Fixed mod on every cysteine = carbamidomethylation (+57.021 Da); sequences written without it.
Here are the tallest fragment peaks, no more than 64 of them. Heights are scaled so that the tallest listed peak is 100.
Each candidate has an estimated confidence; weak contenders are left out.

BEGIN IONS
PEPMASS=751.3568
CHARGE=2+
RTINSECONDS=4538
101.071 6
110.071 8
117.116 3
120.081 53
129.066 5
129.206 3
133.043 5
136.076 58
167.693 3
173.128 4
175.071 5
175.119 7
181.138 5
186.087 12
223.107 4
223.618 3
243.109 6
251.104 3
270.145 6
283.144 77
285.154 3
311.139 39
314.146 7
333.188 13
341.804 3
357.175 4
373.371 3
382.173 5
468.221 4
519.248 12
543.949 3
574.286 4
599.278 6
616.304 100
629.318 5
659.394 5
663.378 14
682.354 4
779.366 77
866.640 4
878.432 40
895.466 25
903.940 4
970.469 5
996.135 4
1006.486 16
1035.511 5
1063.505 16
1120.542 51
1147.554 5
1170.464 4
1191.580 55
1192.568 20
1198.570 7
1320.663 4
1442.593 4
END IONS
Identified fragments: 101.071 is imm(Q), 120.081 is imm(F), 129.066 is internal-AG, 136.076 is imm(Y), 175.119 is y1+, 186.087 is internal-GQ, 243.109 is internal-GGQ, 283.144 is a2+, 285.154 is internal-GQV, 311.139 is b2+, 314.146 is internal-AGGQ, 333.188 is y3+, 382.173 is b3+, 519.248 is y5+, 599.278 is y6-NH3+, 616.304 is y6+, 779.366 is y7+, 878.432 is y8+, 1006.486 is y9+, 1063.505 is y10+, 1120.542 is y11+, 1191.580 is y12+
Candidate peptides:
1) FYAGGQVYPGEASR (0.99)
PTMs: none; Chemical formula: C68H96N18O21; Calculated monoisotopic mass: 1500.6997 Da; Mass error: -0.5 ppm; Matched intensity: 78%; Bond coverage: 10 of 13; From protein: Peroxiredoxin-4 (PRDX4, Q13162); Residues: 53-66; Protein's organism: Homo sapiens; Measured neutral mass: 1500.699 Da; Stretches of unproven order: F1-Y2, G10-E11, A12-S13

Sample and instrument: The sample analysed here came from Homo sapiens. Recorded for this sample: material: cultured cells; method: SILAC triplex (light, medium, heavy), Q Exactive HCD DDA; mixed cell types: embryonic stem cells, embryonic stem cell-derived MSC, bone marrow-derived MSC; extract: nuclear protein fraction; fraction: 5. Fragmentation type: HCD.